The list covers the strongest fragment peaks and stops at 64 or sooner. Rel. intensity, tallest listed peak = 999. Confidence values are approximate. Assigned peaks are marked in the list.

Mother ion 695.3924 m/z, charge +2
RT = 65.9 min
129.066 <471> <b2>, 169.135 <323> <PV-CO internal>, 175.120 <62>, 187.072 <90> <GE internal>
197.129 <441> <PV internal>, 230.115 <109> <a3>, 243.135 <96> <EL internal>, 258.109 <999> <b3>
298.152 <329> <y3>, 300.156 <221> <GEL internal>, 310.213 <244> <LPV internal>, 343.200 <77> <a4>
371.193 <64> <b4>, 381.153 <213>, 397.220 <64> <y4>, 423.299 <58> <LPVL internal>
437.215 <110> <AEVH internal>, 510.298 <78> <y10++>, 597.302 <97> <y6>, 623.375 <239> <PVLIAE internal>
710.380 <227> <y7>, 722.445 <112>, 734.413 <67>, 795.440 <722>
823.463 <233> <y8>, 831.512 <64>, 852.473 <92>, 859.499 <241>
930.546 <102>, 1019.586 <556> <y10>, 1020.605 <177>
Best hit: AGELPVLIAEVHAA 99%
Cleavages seen: 8 of 13
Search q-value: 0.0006

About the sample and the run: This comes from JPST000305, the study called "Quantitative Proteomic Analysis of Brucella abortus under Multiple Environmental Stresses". Sample origin: Brucella abortus. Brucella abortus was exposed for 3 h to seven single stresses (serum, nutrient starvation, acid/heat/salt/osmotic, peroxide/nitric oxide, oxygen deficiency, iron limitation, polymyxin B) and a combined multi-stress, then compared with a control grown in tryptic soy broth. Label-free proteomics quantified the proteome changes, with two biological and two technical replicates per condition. Cleaved with trypsin. The peptides were measured on Q Exactive.